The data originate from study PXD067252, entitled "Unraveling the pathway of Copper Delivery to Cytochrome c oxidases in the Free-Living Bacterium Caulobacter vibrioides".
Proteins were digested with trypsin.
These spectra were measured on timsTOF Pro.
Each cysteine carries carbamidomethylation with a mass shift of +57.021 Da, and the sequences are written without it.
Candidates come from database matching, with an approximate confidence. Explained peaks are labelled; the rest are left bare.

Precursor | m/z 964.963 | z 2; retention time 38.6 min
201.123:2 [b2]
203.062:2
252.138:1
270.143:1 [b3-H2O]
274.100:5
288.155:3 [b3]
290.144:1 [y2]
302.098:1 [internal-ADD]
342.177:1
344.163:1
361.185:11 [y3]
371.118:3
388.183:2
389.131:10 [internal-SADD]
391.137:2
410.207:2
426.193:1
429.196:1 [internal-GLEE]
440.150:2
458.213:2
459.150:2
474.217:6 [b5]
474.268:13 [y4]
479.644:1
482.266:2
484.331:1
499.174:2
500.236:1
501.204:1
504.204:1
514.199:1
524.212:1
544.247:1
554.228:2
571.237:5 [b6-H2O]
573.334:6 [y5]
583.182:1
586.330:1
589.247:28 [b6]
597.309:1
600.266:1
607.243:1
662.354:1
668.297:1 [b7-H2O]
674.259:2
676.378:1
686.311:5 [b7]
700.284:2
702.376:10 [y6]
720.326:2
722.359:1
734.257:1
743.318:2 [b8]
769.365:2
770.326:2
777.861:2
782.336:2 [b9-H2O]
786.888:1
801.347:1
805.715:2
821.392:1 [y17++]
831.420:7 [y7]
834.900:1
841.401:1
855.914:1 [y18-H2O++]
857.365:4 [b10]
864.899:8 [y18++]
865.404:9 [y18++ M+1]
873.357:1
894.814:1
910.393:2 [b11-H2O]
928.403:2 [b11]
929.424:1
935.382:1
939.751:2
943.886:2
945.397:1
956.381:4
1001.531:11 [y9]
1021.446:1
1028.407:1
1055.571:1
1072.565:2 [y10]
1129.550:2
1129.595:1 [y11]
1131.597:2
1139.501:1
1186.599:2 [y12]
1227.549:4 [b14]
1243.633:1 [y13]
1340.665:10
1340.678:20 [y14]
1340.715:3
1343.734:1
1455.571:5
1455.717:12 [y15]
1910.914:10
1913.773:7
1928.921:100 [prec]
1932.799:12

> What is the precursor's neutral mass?
(m/z − 1.00728) × 2 = 1927.911 Da.

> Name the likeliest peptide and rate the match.
* SLSADDPGGGAGLEEVLADR (0.99)

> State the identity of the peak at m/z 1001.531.
m/z 1001.531 is assigned as y9, that is, the last 9 residues (GLEEVLADR), charge 1+.